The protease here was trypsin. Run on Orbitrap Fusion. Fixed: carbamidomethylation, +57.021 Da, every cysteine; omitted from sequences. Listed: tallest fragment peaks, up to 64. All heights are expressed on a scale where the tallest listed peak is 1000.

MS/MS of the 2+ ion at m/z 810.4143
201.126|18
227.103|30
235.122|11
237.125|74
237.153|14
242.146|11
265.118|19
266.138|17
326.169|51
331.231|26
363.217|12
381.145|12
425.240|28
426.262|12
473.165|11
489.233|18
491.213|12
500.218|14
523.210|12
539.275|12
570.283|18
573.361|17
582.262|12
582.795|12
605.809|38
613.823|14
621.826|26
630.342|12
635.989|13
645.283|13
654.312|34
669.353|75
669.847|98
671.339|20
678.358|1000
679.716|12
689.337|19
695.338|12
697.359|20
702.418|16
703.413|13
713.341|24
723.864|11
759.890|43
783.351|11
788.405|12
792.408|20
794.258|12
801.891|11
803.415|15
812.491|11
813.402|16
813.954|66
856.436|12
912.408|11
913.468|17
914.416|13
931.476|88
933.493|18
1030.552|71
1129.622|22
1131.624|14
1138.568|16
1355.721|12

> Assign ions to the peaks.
{"678.36": "y12++", "669.85": "y12-NH3++", "931.48": "y8", "669.35": "y12-H2O++", "237.13": "a2", "1030.55": "y9", "326.17": "internal PEV", "759.89": "y13++", "227.10": "internal PE", "425.24": "internal PEVV", "331.23": "y3", "1129.62": "y10", "671.34": "b6-H2O", "265.12": "b2", "689.34": "b6", "489.23": "internal YPEV", "201.13": "y2-NH3", "573.36": "y5", "913.47": "y8-H2O", "702.42": "y6", "1355.72": "y12", "491.21": "b4", "473.17": "internal NDEN", "801.89": "prec-NH3++"}

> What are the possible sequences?
TYPEVVNDENKLAK [99%]